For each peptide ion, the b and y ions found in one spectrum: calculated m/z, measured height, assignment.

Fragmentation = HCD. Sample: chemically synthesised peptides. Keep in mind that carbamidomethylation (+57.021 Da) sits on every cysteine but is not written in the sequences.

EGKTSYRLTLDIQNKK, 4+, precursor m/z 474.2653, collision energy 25
peak 147.113 11 (y(1))
peak 187.071 1 (b(2))
peak 195.129 1 (y(3)^2)
peak 259.158 5 (y(4)^2)
peak 275.208 4 (y(2))
peak 315.166 2 (b(3))
peak 315.700 100 (y(5)^2)
peak 373.214 5 (y(6)^2)
peak 389.251 20 (y(3))
peak 416.214 3 (b(4))
peak 422.223 2 (b(11)^3)
peak 459.917 1 (b(12)^3)
peak 468.251 5 (b(8)^2)
peak 480.280 1 (y(8)^2)
peak 493.616 6 (y(12)^3)
peak 517.309 28 (y(4))
peak 518.775 5 (b(9)^2)
peak 527.298 14 (y(13)^3)
peak 536.822 2 (y(9)^2)
peak 569.997 5 (y(14)^3)
peak 575.317 5 (b(10)^2)
peak 583.316 14 (b(15)^3)
peak 589.004 6 (y(15)^3)
peak 630.393 5 (y(5))
peak 632.830 46 (b(11)^2)
peak 689.372 4 (b(12)^2)
peak 745.420 4 (y(6))
peak 790.444 1 (y(13)^2)

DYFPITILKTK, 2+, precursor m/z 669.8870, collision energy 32
peak 147.113 3 (y(1))
peak 248.160 7 (y(2))
peak 279.098 80 (b(2))
peak 352.239 1 (y(6)^2)
peak 376.255 10 (y(3))
peak 408.781 1 (y(7)^2)
peak 426.166 8 (b(3))
peak 457.308 49 (y(8)^2)
peak 489.340 11 (y(4))
peak 523.219 2 (b(4))
peak 530.842 28 (y(9)^2)
peak 602.424 8 (y(5))
peak 612.374 1 (y(10)^2)
peak 636.303 1 (b(5))
peak 703.471 31 (y(6))
peak 737.350 1 (b(6))
peak 816.555 13 (y(7))
peak 850.435 1 (b(7))
peak 913.608 100 (y(8))
peak 1060.677 10 (y(9))
peak 1192.661 1 (b(10))

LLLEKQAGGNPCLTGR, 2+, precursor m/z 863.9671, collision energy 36
peak 175.119 8 (y(1))
peak 227.175 90 (b(2))
peak 232.140 8 (y(2))
peak 333.188 11 (y(3))
peak 340.259 19 (b(3))
peak 446.272 9 (y(4))
peak 469.302 8 (b(4))
peak 606.303 2 (y(5))
peak 629.820 10 (y(12)^2)
peak 694.341 3 (y(13)^2)
peak 703.356 48 (y(6))
peak 725.456 13 (b(6))
peak 750.883 3 (y(14)^2)
peak 796.493 3 (b(7))
peak 817.398 8 (y(7))
peak 874.420 19 (y(8))
peak 931.441 69 (y(9))
peak 1002.479 100 (y(10))
peak 1130.537 80 (y(11))
peak 1258.632 27 (y(12))
peak 1387.675 14 (y(13))
peak 1500.759 4 (y(14))

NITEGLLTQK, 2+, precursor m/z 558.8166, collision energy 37
peak 147.113 15 (y(1))
peak 228.134 49 (b(2))
peak 275.171 26 (y(2))
peak 329.182 9 (b(3))
peak 376.219 82 (y(3))
peak 489.303 36 (y(4))
peak 602.387 10 (y(5))
peak 659.409 57 (y(6))
peak 788.451 26 (y(7))
peak 889.499 100 (y(8))

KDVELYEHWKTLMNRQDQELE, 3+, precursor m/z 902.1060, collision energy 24
peak 148.060 51 (y(1))
peak 244.129 31 (b(2))
peak 261.145 66 (y(2))
peak 343.198 28 (b(3))
peak 472.240 25 (b(4))
peak 518.246 23 (y(4))
peak 585.324 35 (b(5))
peak 600.788 26 (b(9)^2)
peak 664.835 72 (b(10)^2)
peak 715.359 32 (b(11)^2)
peak 748.388 16 (b(6))
peak 752.875 22 (y(12)^2)
peak 771.901 46 (b(12)^2)
peak 837.421 39 (b(13)^2)
peak 845.914 43 (y(13)^2)
peak 877.430 18 (b(7))
peak 914.444 34 (y(14)^2)
peak 917.432 14 (y(7))
peak 972.493 18 (b(15)^2)
peak 978.965 28 (y(15)^2)
peak 1014.489 35 (b(8))
peak 1036.523 21 (b(16)^2)
peak 1060.497 44 (y(16)^2)
peak 1094.036 84 (b(17)^2)
peak 1117.039 48 (y(17)^2)
peak 1158.066 51 (b(18)^2)
peak 1162.516 33 (y(9))
peak 1181.560 32 (y(18)^2)
peak 1200.568 15 (b(9))
peak 1222.587 100 (b(19)^2)
peak 1231.094 49 (y(19)^2)
peak 1275.600 12 (y(10))
peak 1279.129 27 (b(20)^2)
peak 1288.608 59 (y(20)^2)
peak 1376.647 30 (y(11))

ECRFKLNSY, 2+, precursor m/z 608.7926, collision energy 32
peak 182.081 94 (y(1))
peak 269.113 74 (y(2))
peak 383.156 18 (y(3))
peak 417.718 26 (b(6)^2)
peak 446.182 41 (b(3))
peak 474.740 40 (b(7)^2)
peak 518.256 56 (b(8)^2)
peak 544.271 27 (y(8)^2)
peak 593.250 27 (b(4))
peak 624.335 9 (y(5))
peak 721.345 100 (b(5))
peak 834.429 66 (b(6))
peak 927.505 9 (y(7))
peak 948.472 47 (b(7))

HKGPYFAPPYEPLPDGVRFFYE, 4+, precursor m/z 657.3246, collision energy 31
peak 148.060 12 (y(1))
peak 266.161 5 (b(2))
peak 311.124 7 (y(2))
peak 401.206 8 (b(7)^2)
peak 449.732 17 (b(8)^2)
peak 459.229 3 (y(7)^2)
peak 498.259 18 (b(9)^2)
peak 565.269 86 (y(9)^2)
peak 579.790 29 (b(10)^2)
peak 644.311 100 (b(11)^2)
peak 692.838 12 (b(12)^2)
peak 730.367 5 (b(6))
peak 749.380 15 (b(13)^2)
peak 761.362 2 (y(5))
peak 801.404 24 (b(7))
peak 898.457 4 (b(8))
peak 913.443 4 (y(15)^2)
peak 917.452 22 (y(7))
peak 1032.479 31 (y(8))
peak 1129.531 63 (y(9))
peak 1158.573 3 (b(10))
peak 1158.584 3 (b(20)^2)
peak 1287.616 4 (b(11))
peak 1339.668 3 (y(11))

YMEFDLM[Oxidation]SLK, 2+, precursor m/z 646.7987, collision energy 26
peak 147.113 3 (y(1))
peak 260.197 2 (y(2))
peak 295.111 37 (b(2))
peak 347.229 6 (y(3))
peak 424.154 16 (b(3))
peak 494.264 6 (y(4))
peak 499.747 1 (y(8)^2)
peak 565.267 7 (y(9)^2)
peak 571.222 1 (b(4))
peak 607.348 9 (y(5))
peak 686.249 1 (b(5))
peak 722.375 18 (y(6))
peak 799.333 1 (b(6))
peak 869.444 45 (y(7))
peak 998.486 100 (y(8))
peak 1129.527 16 (y(9))

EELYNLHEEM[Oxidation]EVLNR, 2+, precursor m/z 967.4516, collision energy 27
peak 175.119 13 (y(1))
peak 259.092 24 (b(2))
peak 289.162 21 (y(2))
peak 372.177 35 (b(3))
peak 402.246 35 (y(3))
peak 501.314 20 (y(4))
peak 535.240 13 (b(4))
peak 586.772 14 (y(9)^2)
peak 630.357 7 (y(5))
peak 643.314 10 (y(10)^2)
peak 649.283 20 (b(5))
peak 700.335 41 (y(11)^2)
peak 762.367 28 (b(6))
peak 777.392 14 (y(6))
peak 781.867 61 (y(12)^2)
peak 838.409 99 (y(13)^2)
peak 899.426 34 (b(7))
peak 902.930 17 (y(14)^2)
peak 906.435 34 (y(7))
peak 1028.468 21 (b(8))
peak 1035.478 62 (y(8))
peak 1157.511 13 (b(9))
peak 1172.536 100 (y(9))
peak 1285.620 20 (y(10))
peak 1399.663 17 (y(11))
peak 1532.657 12 (b(12))

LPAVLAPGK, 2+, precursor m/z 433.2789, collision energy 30
peak 147.113 25 (y(1))
peak 204.134 7 (y(2))
peak 211.144 13 (b(2))
peak 282.181 6 (b(3))
peak 301.187 41 (y(3))
peak 372.224 13 (y(4))
peak 376.737 100 (y(8)^2)
peak 381.250 8 (b(4))
peak 485.308 17 (y(5))
peak 584.377 23 (y(6))
peak 655.414 35 (y(7))
peak 752.466 12 (y(8))

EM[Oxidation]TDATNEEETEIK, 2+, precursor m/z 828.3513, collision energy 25
peak 147.113 26 (y(1))
peak 260.197 24 (y(2))
peak 277.085 40 (b(2))
peak 378.133 10 (b(3))
peak 389.239 13 (y(3))
peak 490.287 27 (y(4))
peak 493.160 6 (b(4))
peak 546.756 1 (y(9)^2)
peak 564.197 11 (b(5))
peak 582.275 1 (y(10)^2)
peak 619.330 21 (y(5))
peak 639.788 1 (y(11)^2)
peak 665.245 6 (b(6))
peak 690.312 13 (y(12)^2)
peak 748.372 32 (y(6))
peak 763.830 5 (y(13)^2)
peak 779.288 2 (b(7))
peak 877.415 36 (y(7))
peak 908.330 3 (b(8))
peak 991.458 72 (y(8))
peak 1037.373 2 (b(9))
peak 1092.505 100 (y(9))
peak 1163.543 48 (y(10))
peak 1166.415 3 (b(10))
peak 1278.570 36 (y(11))
peak 1379.617 68 (y(12))
peak 1396.506 3 (b(12))
peak 1509.590 2 (b(13))

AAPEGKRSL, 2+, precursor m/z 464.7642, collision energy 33
peak 143.081 6 (b(2))
peak 219.134 1 (y(2))
peak 280.679 1 (y(5)^2)
peak 345.201 1 (y(6)^2)
peak 375.235 1 (y(3))
peak 393.727 100 (y(7)^2)
peak 429.246 7 (y(8)^2)
peak 503.330 1 (y(4))
peak 560.352 29 (y(5))
peak 689.394 23 (y(6))
peak 786.447 27 (y(7))

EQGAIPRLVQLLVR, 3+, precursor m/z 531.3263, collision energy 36
peak 175.119 14 (y(1))
peak 258.108 2 (b(2))
peak 274.187 3 (y(2))
peak 315.130 1 (b(3))
peak 387.271 4 (y(3))
peak 498.837 2 (y(8)^2)
peak 500.355 7 (y(4))
peak 547.364 94 (y(9)^2)
peak 603.906 26 (y(10)^2)
peak 628.414 9 (y(5))
peak 639.424 11 (y(11)^2)
peak 667.935 100 (y(12)^2)
peak 727.482 4 (y(6))
peak 731.964 3 (y(13)^2)
peak 840.567 7 (y(7))